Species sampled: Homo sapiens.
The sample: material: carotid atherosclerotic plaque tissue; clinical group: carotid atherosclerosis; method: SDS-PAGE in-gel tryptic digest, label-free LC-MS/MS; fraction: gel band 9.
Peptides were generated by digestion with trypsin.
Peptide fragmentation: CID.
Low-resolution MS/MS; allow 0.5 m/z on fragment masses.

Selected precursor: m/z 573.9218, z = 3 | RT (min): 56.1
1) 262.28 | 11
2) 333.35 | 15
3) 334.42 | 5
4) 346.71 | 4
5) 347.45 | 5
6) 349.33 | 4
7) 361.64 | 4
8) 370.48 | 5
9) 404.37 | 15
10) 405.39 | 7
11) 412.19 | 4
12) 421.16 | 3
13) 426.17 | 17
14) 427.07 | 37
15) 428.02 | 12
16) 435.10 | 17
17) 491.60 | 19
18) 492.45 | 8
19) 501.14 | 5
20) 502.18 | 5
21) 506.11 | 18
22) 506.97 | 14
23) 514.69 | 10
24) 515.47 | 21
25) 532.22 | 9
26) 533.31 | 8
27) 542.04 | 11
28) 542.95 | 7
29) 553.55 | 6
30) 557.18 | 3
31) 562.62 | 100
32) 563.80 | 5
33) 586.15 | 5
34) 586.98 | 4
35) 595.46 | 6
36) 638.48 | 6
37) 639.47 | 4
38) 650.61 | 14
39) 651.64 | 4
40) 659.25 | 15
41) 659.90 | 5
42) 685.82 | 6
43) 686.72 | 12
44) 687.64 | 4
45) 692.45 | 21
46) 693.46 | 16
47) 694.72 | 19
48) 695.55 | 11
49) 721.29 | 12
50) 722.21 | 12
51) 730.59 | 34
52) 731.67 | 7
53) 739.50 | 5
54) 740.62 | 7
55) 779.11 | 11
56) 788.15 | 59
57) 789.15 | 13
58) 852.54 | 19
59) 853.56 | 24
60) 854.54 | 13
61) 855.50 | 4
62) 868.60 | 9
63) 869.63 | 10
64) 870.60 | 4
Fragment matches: y(2) at 262.28 | y(3) at 333.35 | y(4) at 404.37 | y(6) at 692.45 | y(7) at 852.54 | y(7)^2 at 427.07 | y(9)^2 at 542.04 | y(12)^2 at 686.72 | b(2) at 349.33 | b(5) at 638.48 | b(6) at 739.50 | b(7) at 868.60 | b(7)^2 at 435.10 | b(10)^2 at 659.25 | b(11)^2 at 694.72 | b(8)-H2O^2 at 506.11
Peptide: YK(+57.02)AAFTEC(+57.02)C(+57.02)QAADK 45%; (+57.02)-YKAAFTEC(+57.02)C(+57.02)QAADK 30%
The site of the modification is ambiguous.
Precursor neutral mass: 1718.744 Da